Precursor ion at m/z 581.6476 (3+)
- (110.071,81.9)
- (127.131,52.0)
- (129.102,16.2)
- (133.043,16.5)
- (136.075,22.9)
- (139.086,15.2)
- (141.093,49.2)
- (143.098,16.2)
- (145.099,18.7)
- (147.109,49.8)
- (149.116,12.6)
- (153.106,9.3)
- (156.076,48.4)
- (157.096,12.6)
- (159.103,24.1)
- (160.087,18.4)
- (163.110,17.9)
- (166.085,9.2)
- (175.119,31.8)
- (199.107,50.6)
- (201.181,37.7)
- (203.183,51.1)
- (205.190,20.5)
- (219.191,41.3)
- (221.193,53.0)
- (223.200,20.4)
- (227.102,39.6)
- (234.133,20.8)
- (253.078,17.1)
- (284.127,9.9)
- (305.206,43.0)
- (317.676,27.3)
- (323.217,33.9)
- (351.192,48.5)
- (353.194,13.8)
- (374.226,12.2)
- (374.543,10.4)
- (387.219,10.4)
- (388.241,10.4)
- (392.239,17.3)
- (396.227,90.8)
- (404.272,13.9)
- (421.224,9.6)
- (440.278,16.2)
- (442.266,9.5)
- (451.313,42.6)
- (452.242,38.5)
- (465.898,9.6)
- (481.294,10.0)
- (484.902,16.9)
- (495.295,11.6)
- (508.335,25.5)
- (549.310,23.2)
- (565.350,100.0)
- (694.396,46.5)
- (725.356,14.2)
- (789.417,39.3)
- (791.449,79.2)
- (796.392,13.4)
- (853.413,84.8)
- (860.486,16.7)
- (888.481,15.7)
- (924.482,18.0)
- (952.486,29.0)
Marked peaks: 451.313 is y1 +K[+304.2054], 508.335 is y2 +G, 565.350 is y3 +G, 694.396 is y4 +E, 791.449 is y5 +P, 396.227 is y5(2+), 452.242 is b1 +[+304.2054]-M[+15.9949], 725.356 is b3 +IC[+57.0215], 796.392 is b4 +A, 853.413 is b5 +G, 952.486 is b6 +V, 387.219 is y5-H2O(2+), 789.417 is b5-CH4SO, 888.481 is b6-CH4SO, 924.482 is a6, 133.043 is Imm-C(cam)
Putative peptide: [+304.2054]-M[+15.9949]IC[+57.0215]AGVPEGGK[+304.2054]
Certainty: very high
Precursor mass error: -6.1 ppm; Share of listed intensity explained: 35%; Cleavages seen: 9 of 10; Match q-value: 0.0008; Neutral mass: 1741.921 Da; Termini: one end was not made by the enzyme; Order not shown by the fragments: I2-C3

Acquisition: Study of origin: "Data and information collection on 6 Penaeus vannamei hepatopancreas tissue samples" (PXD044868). The origin of the sample is Penaeus vannamei. Sample details: material: hepatopancreas; treatment: white spot syndrome virus infection; time: 12 h post infection. Digestion protease: trypsin. The instrument used was Q Exactive HF.